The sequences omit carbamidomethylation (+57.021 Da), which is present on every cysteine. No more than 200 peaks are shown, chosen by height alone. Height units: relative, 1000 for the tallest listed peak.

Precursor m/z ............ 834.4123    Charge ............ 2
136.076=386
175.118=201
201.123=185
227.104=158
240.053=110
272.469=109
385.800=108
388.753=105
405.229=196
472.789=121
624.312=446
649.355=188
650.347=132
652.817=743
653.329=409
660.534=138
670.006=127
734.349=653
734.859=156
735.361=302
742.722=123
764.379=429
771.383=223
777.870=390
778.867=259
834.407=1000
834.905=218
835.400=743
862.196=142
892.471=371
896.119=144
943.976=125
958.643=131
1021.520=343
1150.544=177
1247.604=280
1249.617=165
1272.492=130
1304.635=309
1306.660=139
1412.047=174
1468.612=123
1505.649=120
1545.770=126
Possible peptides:
1. LSYGPEEKDMIVMR | 99%
Modifications: none | Share of listed intensity explained: 59% | Bond coverage: 11 of 13 | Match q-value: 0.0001 | Species: Mus musculus | Residues the ladder does not order: M10-I11, V12-M13
Peak annotations:
Y immonium: 136.076
y1: 175.118
b2: 201.123
int(PE): 227.104
y3: 405.229
y10++: 624.312
y5: 649.355
y11++: 652.817
y12++: 734.349
y6: 764.379
y13++: 777.870
prec++: 834.407
prec++ isotope: 834.905
y7: 892.471
y8: 1021.520
y9: 1150.544
y10: 1247.604
y11: 1304.635

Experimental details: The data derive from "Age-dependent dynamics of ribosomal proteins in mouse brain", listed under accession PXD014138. The specimen is from Mus musculus. Sample conditions: strain: CD-1 IGS. Digested with trypsin. Instrument used: Orbitrap Fusion.